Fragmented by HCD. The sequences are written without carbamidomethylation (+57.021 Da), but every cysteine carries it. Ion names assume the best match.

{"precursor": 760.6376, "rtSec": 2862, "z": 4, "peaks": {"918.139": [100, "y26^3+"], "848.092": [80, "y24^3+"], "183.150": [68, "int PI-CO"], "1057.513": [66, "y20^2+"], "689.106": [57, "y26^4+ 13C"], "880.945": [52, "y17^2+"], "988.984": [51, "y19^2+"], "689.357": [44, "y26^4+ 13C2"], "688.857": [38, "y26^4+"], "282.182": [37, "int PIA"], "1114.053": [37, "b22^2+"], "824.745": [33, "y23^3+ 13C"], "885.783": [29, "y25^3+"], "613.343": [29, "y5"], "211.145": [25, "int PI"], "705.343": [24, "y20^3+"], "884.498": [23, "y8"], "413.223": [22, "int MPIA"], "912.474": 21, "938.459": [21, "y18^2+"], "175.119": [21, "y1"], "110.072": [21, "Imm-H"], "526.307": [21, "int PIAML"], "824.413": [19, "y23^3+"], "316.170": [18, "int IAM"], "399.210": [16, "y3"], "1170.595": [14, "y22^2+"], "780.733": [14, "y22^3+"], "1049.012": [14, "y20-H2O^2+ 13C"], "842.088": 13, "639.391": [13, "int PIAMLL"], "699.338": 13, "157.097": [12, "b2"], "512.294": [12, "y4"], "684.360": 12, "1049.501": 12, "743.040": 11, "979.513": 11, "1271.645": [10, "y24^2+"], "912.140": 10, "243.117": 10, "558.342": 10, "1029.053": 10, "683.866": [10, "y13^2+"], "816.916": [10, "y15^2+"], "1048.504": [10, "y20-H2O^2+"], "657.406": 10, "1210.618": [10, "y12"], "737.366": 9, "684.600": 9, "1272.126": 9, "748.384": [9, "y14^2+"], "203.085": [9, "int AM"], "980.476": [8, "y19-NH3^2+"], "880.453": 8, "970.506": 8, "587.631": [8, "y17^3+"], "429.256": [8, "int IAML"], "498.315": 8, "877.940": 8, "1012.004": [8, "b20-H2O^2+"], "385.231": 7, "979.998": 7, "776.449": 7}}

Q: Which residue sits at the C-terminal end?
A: Residue: arginine (R).

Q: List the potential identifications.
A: VGMPIAMLLHTDGAHERPGGDATVTISHR, 99%